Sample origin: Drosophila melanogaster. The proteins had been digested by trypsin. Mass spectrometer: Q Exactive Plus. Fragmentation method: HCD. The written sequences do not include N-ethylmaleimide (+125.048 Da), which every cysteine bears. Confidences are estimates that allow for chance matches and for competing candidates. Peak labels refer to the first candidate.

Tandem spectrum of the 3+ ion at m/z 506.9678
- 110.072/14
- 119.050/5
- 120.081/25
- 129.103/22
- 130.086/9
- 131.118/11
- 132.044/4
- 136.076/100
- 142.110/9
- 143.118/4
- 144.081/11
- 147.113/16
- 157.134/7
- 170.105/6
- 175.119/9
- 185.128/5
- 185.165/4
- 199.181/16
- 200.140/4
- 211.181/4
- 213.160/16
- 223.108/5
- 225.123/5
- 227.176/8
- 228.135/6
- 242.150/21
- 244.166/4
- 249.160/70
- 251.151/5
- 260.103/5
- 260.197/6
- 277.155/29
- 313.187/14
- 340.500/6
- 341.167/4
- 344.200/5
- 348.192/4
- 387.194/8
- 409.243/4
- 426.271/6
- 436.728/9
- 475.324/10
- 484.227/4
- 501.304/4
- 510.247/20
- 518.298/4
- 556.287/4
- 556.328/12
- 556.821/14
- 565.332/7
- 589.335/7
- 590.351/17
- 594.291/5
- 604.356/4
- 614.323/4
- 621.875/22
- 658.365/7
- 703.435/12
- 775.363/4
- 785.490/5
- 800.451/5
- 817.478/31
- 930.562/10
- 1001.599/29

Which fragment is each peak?
129.103 is y1-H2O | 130.086 is y1-NH3 | 136.076 is Y immonium | 147.113 is y1 | 157.134 is int AI-CO | 185.128 is int AI | 199.181 is int LL-CO | 200.140 is int IN-CO | 227.176 is int LL | 228.135 is int IN | 242.150 is int LQ | 249.160 is a2 | 260.197 is y2 | 277.155 is b2 | 313.187 is int LQA | 409.243 is y7 2+ | 426.271 is int LLQA | 475.324 is y4 | 501.304 is y9 2+ | 518.298 is b4 | 556.328 is y10-H2O 2+ | 556.821 is y10-NH3 2+ | 565.332 is y10 2+ | 589.335 is b5 | 590.351 is y5 | 621.875 is y11 2+ | 703.435 is y6 | 800.451 is y7-NH3 | 817.478 is y7 | 930.562 is y8 | 1001.599 is y9

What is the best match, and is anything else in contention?
#1 YLLQAINLDSKLK 0.99

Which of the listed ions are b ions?
b2, b4 and b5.

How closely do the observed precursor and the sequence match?
We calculate m/z 506.9679, so the error is -0.1 ppm.

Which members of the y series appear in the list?
y1, y2, y4, y5, y6, y7, y8, y9, y10 and y11.